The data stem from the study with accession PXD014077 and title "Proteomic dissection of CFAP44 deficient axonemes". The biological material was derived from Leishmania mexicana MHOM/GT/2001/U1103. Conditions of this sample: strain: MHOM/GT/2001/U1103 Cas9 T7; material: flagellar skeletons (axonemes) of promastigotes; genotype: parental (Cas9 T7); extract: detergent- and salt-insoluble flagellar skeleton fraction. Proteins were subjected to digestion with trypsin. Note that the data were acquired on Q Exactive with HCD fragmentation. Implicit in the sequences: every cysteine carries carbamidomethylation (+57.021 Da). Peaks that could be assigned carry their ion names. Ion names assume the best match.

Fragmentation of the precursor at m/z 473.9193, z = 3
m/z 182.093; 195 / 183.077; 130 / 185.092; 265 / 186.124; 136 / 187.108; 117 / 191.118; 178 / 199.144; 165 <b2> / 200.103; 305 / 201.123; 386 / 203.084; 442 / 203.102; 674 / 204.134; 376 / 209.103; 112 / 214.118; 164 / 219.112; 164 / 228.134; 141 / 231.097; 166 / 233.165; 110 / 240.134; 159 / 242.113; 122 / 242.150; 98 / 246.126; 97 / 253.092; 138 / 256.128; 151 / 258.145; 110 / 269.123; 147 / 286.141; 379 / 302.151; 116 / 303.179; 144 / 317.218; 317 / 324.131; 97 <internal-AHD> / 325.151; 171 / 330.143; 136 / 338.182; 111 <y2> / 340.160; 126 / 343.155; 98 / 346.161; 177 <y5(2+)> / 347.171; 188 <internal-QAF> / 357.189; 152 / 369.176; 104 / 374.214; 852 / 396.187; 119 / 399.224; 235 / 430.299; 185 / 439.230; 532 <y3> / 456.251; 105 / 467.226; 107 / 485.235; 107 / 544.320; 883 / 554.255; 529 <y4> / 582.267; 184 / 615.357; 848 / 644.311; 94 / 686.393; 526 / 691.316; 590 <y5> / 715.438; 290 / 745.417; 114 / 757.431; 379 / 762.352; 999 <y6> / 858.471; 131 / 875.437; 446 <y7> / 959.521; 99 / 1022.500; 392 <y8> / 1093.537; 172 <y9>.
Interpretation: VVQAFLAHDTYR
Estimated confidence: 99%
Not ruled out: none close
Mods: none | Calculated mass: 1418.7306 Da | Cleavages seen: 9 of 11 | Protein match: EF-hand domain-containing protein (LMXM_22_0170, E9AVK1)